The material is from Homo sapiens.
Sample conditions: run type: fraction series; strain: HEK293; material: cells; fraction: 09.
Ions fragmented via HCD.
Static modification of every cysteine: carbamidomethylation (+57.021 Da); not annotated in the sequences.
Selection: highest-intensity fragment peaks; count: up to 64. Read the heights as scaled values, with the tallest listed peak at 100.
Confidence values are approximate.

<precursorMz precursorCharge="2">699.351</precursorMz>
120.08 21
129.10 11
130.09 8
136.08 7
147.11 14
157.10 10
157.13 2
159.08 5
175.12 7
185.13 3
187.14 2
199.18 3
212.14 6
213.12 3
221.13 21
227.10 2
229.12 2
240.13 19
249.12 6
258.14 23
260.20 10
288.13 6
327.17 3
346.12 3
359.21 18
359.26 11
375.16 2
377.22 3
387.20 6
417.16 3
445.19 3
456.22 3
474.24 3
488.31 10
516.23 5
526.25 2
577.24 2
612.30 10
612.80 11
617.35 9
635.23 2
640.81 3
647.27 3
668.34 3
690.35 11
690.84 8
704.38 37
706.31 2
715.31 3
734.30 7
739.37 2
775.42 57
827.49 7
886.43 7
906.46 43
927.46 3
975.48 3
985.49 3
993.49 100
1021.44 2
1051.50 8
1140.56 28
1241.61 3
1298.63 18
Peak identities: 147.11 [y1] | 260.20 [y2] | 359.26 [y3] | 488.31 [y4] | 617.35 [y5] | 704.38 [y6] | 775.42 [y7] | 906.46 [y8] | 993.49 [y9] | 1140.56 [y10] | 1241.61 [y11] | 1298.63 [y12] | 157.10 [b2] | 258.14 [b3] | 130.09 [y1-NH3] | 975.48 [y9-H2O] | 612.30 [y11-H2O 2+] | 640.81 [y12-H2O 2+] | 240.13 [b3-H2O] | 474.24 [b5-H2O] | 1021.44 [b10-H2O] | 129.10 [a2] | 690.35 [prec-H2O 2+] | 690.84 [prec-NH3 2+] | 159.08 [GT internal] | 221.13 [TF-CO internal] | 229.12 [EV internal] | 249.12 [TF internal] | 346.12 [SEE internal] | 417.16 [ASEE internal] | 445.19 [SEEV internal] | 120.08 [immonium F] | 612.80 [y11-H2O 2+ M+1]
Best match: VGTFSMASEEVLK - 0.99
Chemical formula: C61H100N14O21S
Calculated monoisotopic mass: 1396.6908 Da
Share of listed intensity explained: 79%
Cleavages seen: 12 of 12
Protein: Nuclear pore complex protein Nup50 (NUP50, Q9UKX7)
Taxon: Homo sapiens
Neutral mass: 1396.687 Da
Residues the ladder does not order: none